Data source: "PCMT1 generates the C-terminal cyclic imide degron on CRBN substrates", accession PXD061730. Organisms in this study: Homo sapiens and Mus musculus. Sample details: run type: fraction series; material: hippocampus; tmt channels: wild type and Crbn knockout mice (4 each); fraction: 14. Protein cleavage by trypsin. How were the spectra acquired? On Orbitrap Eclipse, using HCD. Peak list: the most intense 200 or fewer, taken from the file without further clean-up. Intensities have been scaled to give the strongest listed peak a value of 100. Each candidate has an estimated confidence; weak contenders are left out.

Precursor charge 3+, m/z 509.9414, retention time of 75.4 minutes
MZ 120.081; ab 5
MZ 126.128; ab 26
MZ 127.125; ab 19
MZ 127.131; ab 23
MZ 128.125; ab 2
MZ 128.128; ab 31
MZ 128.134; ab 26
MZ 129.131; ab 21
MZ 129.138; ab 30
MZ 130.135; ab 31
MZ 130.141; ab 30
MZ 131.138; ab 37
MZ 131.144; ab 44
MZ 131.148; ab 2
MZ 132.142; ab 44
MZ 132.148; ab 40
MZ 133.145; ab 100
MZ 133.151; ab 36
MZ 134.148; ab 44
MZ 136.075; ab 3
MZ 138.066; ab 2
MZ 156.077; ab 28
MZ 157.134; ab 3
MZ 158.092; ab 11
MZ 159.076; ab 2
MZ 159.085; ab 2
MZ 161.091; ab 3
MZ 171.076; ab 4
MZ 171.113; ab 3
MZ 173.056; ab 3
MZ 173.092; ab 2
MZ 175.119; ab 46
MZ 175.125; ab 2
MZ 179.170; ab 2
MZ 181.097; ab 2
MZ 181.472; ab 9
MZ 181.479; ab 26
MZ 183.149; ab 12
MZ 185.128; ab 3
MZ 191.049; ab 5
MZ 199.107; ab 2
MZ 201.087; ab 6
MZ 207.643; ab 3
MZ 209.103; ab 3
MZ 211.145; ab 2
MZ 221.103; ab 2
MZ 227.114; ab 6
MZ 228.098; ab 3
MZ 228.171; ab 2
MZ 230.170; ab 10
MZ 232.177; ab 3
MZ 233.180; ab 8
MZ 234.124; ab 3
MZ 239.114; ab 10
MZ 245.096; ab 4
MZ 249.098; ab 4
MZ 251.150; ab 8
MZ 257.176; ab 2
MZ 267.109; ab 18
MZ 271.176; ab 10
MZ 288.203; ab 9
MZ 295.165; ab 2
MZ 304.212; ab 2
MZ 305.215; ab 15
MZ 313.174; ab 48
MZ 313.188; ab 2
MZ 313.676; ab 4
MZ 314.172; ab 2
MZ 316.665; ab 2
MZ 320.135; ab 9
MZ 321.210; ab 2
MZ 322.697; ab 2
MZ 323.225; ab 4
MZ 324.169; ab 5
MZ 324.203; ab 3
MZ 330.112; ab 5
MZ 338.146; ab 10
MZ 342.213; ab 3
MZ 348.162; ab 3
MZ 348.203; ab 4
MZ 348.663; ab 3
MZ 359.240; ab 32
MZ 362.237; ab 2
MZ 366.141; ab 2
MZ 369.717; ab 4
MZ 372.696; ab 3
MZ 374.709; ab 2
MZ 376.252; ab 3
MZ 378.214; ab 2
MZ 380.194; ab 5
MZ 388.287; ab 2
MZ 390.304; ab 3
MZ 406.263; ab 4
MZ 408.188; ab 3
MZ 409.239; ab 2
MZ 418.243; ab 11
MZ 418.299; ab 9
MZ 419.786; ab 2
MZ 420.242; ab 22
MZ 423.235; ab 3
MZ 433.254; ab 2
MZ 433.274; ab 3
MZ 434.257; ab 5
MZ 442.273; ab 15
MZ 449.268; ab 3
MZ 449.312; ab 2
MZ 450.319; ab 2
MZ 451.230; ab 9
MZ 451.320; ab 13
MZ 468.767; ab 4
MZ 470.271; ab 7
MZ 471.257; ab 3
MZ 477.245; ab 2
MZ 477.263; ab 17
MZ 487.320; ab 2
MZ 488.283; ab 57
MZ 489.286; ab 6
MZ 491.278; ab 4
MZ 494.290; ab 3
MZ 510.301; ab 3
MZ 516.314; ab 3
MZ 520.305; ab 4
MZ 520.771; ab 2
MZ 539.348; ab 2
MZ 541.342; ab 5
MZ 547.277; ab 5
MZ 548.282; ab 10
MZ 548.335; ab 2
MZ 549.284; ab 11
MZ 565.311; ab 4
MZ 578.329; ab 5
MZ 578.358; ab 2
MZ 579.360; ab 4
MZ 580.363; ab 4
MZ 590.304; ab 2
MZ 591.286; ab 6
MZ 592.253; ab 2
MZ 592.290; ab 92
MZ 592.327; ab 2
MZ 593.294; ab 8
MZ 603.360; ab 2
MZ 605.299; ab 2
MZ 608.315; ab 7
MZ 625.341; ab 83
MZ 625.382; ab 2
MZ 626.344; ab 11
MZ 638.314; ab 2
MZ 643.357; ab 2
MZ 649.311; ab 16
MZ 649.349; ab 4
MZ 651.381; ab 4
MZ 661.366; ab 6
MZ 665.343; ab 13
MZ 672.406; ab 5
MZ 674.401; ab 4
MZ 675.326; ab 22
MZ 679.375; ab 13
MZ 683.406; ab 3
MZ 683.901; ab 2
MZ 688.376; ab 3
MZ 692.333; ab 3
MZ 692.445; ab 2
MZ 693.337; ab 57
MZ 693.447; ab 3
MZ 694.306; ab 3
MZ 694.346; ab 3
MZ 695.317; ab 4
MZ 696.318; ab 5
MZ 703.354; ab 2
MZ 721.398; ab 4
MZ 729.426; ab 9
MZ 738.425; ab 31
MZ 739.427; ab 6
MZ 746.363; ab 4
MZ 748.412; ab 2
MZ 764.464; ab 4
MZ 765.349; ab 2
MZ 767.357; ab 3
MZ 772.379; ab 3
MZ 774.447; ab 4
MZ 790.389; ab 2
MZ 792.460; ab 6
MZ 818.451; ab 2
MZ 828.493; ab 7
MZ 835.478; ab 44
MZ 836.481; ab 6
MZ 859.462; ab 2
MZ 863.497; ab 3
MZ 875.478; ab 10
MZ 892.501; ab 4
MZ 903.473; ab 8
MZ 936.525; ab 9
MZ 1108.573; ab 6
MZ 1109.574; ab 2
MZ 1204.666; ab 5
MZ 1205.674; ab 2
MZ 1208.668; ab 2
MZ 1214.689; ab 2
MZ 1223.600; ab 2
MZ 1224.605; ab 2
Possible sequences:
1. (tmtpro)-DGDTPLHEALR: secure
Modified residues: a TMTpro tag on the N-terminus; Monoisotopic mass: 1526.8014 Da; Precursor mass error: +0.7 ppm; Intensity explained: 75%; Bonds covered: 10 of 10; Neutral mass: 1526.802 Da
Assignments: 175.119 y1, 288.203 y2, 359.240 y3, 488.283 y4, 625.341 y5, 313.174 y5^2, 738.425 y6, 369.717 y6^2, 835.478 y7, 418.243 y7^2, 936.525 y8, 468.767 y8^2, 1108.573 y10, 420.242 b1, 477.263 b2, 592.290 b3, 693.337 b4, 790.389 b5, 903.473 b6, 520.771 b7^2, 158.092 y1-17, 271.176 y2-17, 342.213 y3-17, 470.271 y4-18, 471.257 y4-17, 608.315 y5-17, 721.398 y6-17, 818.451 y7-17, 409.239 y7-18^2, 675.326 b4-18, 772.379 b5-18, 449.268 a2, 665.343 a4, 875.478 a6, 157.134 internal AL-28, 171.113 internal TP-28, 173.056 internal GD, 173.092 internal EA-28, 181.097 internal TP-18, 183.149 internal PL-28, 185.128 internal AL, 199.107 internal TP, 201.087 internal EA, 211.145 internal PL, 239.114 internal HE-28, 249.098 internal HE-18, 251.150 internal LH, 267.109 internal HE, 314.172 internal EAL, 320.135 internal HEA-18, 338.146 internal HEA, 348.203 internal PLH, 380.194 internal LHE, 451.230 internal LHEA, 477.245 internal PLHE, 548.282 internal PLHEA, 661.366 internal PLHEAL, 305.215 whole tag, 126.128 tag reporter, 127.125 tag reporter, 127.131 tag reporter, 128.125 tag reporter, 128.128 tag reporter, 128.134 tag reporter, 129.131 tag reporter, 129.138 tag reporter, 130.135 tag reporter, 130.141 tag reporter, 131.138 tag reporter, 131.144 tag reporter, 131.148 tag reporter, 132.142 tag reporter, 132.148 tag reporter, 133.145 tag reporter, 133.151 tag reporter, 134.148 tag reporter, 313.676 y5^2 iso1, 489.286 y4 iso1, 593.294 b3 iso1, 626.344 y5 iso1, 694.346 b4 iso1, 739.427 y6 iso1, 836.481 y7 iso1, 1109.574 y10 iso1